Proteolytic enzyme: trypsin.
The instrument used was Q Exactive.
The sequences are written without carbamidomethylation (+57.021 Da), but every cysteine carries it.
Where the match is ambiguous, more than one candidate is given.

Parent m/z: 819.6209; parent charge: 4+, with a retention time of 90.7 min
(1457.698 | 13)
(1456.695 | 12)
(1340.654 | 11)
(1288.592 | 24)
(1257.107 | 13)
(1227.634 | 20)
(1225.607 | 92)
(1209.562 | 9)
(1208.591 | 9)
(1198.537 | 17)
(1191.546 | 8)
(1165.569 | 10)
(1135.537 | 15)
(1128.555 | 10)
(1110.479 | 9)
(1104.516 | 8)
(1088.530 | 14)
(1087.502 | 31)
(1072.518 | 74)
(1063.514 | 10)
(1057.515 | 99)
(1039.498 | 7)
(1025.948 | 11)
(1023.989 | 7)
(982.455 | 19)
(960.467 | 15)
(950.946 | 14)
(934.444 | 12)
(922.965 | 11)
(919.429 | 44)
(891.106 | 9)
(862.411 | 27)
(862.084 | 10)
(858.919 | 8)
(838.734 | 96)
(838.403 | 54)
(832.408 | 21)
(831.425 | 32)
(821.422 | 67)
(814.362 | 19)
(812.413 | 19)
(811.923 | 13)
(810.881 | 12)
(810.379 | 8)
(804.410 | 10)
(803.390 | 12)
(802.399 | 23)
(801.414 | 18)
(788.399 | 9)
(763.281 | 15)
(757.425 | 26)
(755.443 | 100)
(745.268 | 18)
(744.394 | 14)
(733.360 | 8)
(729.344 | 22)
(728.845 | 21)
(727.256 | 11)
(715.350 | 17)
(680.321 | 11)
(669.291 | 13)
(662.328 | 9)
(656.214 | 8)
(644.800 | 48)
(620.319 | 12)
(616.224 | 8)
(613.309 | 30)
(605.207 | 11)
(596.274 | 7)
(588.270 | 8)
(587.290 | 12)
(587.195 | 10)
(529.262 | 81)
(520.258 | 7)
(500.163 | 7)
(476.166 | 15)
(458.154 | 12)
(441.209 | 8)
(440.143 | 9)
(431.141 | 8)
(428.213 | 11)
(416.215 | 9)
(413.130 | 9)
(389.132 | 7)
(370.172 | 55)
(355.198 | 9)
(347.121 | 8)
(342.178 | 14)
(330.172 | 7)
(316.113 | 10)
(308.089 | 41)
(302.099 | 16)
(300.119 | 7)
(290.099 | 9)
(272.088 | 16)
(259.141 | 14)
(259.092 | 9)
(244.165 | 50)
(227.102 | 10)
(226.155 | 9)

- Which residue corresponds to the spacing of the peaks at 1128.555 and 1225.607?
  Gap: 97.052 | Match: proline (P) | Residue mass: 97.053

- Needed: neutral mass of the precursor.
  From (m/z − 1.00728) × 4 we get 3274.454 Da.

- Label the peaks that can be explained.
  y2 244.165, y7 744.394, y8 831.425, y8++ 416.215, y9 960.467, y10 1057.515, y10++ 529.262, y11 1128.555, y12 1225.607, y12++ 613.309, y13 1340.654, y16++ 810.379, y17++ 858.919, y18++ 922.965, y20++ 1023.989, y21++ 1072.518, y21+++ 715.350, y24++ 1208.591, y25++ 1257.107, y25+++ 838.403, y26+++ 862.084, y27+++ 891.106, b3 290.099, b4 347.121, b5 476.166, b6 605.207, b8 763.281, b21++ 1025.948, y2-H2O 226.155, y3-H2O 355.198, y10-H2O 1039.498, y10-H2O++ 520.258, y21-H2O++ 1063.514, b3-H2O 272.088, b5-H2O 458.154, b6-H2O 587.195, b8-H2O 745.268, int(PE) 227.102, int(EE) 259.092, int(PSD) 300.119, int(DGE) 302.099, int(GEE) 316.113, int(PSGQ) 370.172, int(SDGE) 389.132, int(PSDK) 428.213, int(DGEE) 431.141, int(PSDKPH) 662.328, y16++ 13C 810.881, y25+++ 13C 838.734, y26+++ 13C 862.411

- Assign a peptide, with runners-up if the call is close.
  SSDGEESAPSGQPSDKPHAADPAPESGGKEEPK (0.99)

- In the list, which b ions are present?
  b3, b4, b5, b6, b8 and b21.

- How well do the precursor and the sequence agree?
  Error in ppm: +1.4 (calculated m/z 819.6197).

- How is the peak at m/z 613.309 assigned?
  At m/z 613.309: y12++, corresponding to the last 12 residues (PAPESGGKEEPK), charge 2+.

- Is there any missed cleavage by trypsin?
  Cleavage did not occur after K29; the total is 1.